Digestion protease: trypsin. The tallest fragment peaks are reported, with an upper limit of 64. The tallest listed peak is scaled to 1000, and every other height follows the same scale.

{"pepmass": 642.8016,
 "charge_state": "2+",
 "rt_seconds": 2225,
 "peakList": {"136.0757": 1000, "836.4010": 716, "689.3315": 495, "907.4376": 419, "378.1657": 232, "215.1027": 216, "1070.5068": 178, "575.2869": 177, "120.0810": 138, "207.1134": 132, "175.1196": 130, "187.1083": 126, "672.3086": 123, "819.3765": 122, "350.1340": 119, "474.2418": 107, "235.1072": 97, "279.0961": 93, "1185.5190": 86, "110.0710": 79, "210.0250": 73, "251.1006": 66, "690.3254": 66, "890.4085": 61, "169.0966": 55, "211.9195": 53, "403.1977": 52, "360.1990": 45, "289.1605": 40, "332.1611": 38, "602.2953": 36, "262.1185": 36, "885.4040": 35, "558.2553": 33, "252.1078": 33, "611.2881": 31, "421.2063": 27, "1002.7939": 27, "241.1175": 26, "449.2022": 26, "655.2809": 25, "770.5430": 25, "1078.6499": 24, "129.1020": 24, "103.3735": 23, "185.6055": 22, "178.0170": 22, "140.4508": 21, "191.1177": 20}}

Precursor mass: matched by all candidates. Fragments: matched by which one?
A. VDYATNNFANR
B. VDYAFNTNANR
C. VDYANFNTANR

VDYAFNTNANR, choice B.

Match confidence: very strong
Interpreted peaks:
175.12 → y1
289.16 → y2
360.20 → y3
474.24 → y4
575.29 → y5
689.33 → y6
836.40 → y7
907.44 → y8
1070.51 → y9
1185.52 → y10
215.10 → b2
378.17 → b3
449.20 → b4
672.31 → y6-17
819.38 → y7-17
890.41 → y8-17
187.11 → a2
421.21 → a4
207.11 → internal YA-28
235.11 → internal YA
251.10 → internal DY-28
262.12 → internal FN
279.10 → internal DY
350.13 → internal DYA
120.08 → immonium F
136.08 → immonium Y